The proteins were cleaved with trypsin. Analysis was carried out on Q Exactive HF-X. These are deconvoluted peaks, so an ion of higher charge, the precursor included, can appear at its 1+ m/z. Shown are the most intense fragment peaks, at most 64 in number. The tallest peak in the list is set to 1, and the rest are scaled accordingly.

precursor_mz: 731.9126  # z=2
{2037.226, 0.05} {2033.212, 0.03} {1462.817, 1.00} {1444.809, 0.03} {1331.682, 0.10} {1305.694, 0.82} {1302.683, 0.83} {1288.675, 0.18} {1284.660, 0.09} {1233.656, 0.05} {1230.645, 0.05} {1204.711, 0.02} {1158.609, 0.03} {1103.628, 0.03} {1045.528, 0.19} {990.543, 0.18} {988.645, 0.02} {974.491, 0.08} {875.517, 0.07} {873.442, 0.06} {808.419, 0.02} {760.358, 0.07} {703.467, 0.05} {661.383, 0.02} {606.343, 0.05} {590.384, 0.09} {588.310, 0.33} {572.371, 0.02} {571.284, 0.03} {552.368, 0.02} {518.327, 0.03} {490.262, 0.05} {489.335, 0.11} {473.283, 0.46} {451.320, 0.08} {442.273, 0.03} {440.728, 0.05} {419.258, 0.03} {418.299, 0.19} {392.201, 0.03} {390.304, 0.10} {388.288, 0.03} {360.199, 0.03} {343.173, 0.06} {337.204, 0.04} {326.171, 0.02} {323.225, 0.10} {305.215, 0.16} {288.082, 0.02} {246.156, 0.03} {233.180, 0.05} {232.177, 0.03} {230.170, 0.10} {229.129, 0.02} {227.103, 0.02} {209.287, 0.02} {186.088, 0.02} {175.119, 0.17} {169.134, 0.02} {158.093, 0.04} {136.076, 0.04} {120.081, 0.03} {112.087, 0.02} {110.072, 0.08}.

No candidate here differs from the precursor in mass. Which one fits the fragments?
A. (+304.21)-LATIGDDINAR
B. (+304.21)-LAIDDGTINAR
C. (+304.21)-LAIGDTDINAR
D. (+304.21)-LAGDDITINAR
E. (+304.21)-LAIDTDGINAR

Answer: A, (+304.21)-LATIGDDINAR.

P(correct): 0.99
Labelled peaks: [(1462.82, "parent"), (473.28, "y4"), (588.31, "y5"), (1045.53, "y10"), (418.30, "b1"), (990.54, "b7"), (175.12, "y1"), (305.22, "tag ion"), (489.34, "b2"), (390.30, "a1"), (590.38, "b3"), (974.49, "y9"), (875.52, "b6"), (760.36, "y7"), (343.17, "y3-NH3"), (873.44, "y8"), (703.47, "b4"), (158.09, "y1-NH3"), (246.16, "y2"), (360.20, "y3"), (571.28, "y5-NH3"), (1103.63, "b8"), (229.13, "y2-NH3"), (112.09, "immonium R-NH3"), (572.37, "b3-H2O"), (288.08, "internal GDD")]